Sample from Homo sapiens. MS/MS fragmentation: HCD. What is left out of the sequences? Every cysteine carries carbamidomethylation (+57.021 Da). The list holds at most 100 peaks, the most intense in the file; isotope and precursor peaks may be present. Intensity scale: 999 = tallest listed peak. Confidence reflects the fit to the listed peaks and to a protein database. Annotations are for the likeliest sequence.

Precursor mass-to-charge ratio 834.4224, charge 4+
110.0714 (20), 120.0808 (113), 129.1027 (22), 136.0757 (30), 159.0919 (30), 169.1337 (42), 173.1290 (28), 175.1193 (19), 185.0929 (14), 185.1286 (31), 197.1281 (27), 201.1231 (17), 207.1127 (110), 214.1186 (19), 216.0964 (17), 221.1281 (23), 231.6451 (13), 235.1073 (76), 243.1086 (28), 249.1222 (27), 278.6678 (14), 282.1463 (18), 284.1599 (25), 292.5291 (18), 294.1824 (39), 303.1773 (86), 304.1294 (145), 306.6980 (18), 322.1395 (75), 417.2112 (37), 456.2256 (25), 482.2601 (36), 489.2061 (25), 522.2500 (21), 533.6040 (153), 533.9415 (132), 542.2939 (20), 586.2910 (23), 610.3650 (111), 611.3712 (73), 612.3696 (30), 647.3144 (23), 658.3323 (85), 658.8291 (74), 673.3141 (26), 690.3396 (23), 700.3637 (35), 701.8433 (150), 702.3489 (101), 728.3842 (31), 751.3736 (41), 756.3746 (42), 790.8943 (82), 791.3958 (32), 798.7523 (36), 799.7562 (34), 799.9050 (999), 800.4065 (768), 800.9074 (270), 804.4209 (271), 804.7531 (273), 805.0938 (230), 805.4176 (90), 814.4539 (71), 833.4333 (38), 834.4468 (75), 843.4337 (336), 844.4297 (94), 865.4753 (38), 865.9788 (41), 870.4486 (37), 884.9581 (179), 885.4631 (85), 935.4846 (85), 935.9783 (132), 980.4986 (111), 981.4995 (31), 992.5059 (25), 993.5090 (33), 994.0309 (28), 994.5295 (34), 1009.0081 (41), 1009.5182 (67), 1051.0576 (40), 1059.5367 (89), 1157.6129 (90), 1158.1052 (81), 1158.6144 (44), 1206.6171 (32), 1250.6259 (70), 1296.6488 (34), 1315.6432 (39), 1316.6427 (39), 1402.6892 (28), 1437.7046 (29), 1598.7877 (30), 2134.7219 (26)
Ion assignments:
mz,ion
175.1193,y1
303.1773,y2
647.3144,y6
843.4337,y8
980.4986,y9
1315.6432,y12
658.3323,y12^2+
1402.6892,y13
701.8433,y13^2+
751.3736,y14^2+
1598.7877,y15
799.9050,y15^2+
533.6040,y15^3+
884.9581,y17^2+
935.4846,y18^2+
1009.0081,y19^2+
1059.5367,y20^2+
1157.6129,y22^2+
804.4209,y23^3+
235.1073,b2
322.1395,b3
522.2500,b5
790.8943,y15-H2O^2+
304.1294,b3-H2O
417.2112,b4-H2O
207.1127,a2
169.1337,int(PV-CO)
173.1290,int(SI-CO)
185.0929,int(SP)
197.1281,int(PV)
201.1231,int(SI)
216.0964,int(QS)
221.1281,int(TF-CO)
249.1222,int(TF)
282.1463,int(SPP)
284.1599,int(PVS)
294.1824,int(PPV)
482.2601,int(PVSPT)
489.2061,int(SWQS)
542.2939,int(PPVTF)
110.0714,Imm-H
120.0808,Imm-F
159.0919,Imm-W
533.9415,y15^3+ iso1
658.8291,y12^2+ iso1
702.3489,y13^2+ iso1
791.3958,y15-H2O^2+ iso1
800.4065,y15^2+ iso1
800.9074,y15^2+ iso2
804.7531,y23^3+ iso1
805.0938,y23^3+ iso2
844.4297,y8 iso1
885.4631,y17^2+ iso1
935.9783,y18^2+ iso1
981.4995,y9 iso1
1009.5182,y19^2+ iso1
1158.1052,y22^2+ iso1
1158.6144,y22^2+ iso2
1316.6427,y12 iso1
Assignment: SFSISWQSPPVTFTGIPVSPTHHPVGTGEQR as its M+1 isotope - fairly high, 90%
Modifications: none
Elemental formula: C151H225N41O45
Bond coverage: 18 of 30
Protein's organism: Homo sapiens
Neutral mass: 3333.660 Da (M+1 peak)
Order not fixed by the main ion series: S1-F2, I4-S5, W6-S8, P10-V11, G15-I16, P20-H22, P24-V25, G26-E29